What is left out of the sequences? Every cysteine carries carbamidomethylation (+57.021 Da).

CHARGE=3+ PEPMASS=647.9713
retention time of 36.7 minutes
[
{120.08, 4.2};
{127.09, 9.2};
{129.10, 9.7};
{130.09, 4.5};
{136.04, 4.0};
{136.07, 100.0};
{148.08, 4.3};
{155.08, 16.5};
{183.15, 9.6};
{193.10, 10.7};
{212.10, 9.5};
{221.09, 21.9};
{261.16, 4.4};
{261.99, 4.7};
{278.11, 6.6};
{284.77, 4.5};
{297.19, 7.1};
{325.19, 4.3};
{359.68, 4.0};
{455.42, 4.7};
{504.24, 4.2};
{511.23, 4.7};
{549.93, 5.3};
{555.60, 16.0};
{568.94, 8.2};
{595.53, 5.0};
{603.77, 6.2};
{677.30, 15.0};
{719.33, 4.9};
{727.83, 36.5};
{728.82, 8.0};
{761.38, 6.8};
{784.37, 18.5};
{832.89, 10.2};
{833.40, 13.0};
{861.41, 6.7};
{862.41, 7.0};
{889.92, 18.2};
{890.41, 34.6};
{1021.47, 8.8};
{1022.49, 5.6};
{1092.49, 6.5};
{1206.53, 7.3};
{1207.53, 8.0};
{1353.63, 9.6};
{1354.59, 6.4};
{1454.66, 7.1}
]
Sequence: YGGPLTFNAMEKEENNK (99%)
Mods: none | Molecular formula: C84H128N22O29S | Cleavages seen: 12 of 16 | Observed mass: 1940.892 Da | Residues whose order the peaks leave open: P4-L5, K12-E13, E14-N15, N16-K17
Fragment ions:
- 120.08: imm. F
- 127.09: internal GP-CO
- 129.10: y(1)-H2O
- 130.09: y(1)-NH3
- 136.07: imm. Y
- 155.08: internal GP
- 193.10: a(2)
- 212.10: internal GGP
- 221.09: b(2)
- 261.16: y(2)
- 278.11: b(3)
- 504.24: y(4)
- 511.23: y(8)^2+
- 555.60: y(14)^3+
- 603.77: y(10)^2+
- 677.30: y(11)^2+
- 719.33: y(12)-NH3^2+
- 727.83: y(12)^2+
- 761.38: y(6)
- 832.89: y(14)^2+
- 833.40: y(14)^2+ isotope
- 861.41: y(15)^2+
- 889.92: y(16)^2+
- 890.41: y(7)
- 1021.47: y(8)
- 1092.49: y(9)
- 1206.53: y(10)
- 1207.53: y(10) isotope
- 1353.63: y(11)
- 1454.66: y(12)

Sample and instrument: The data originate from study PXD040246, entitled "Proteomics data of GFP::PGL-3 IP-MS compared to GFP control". The sample was obtained from Caenorhabditis elegans. The sample: material: embryos; treatment: heat stress (26 °C); extract: GFP-Trap immunoprecipitation. Cleaved with trypsin. Which instrument and fragmentation? Orbitrap Exploris 480 and HCD.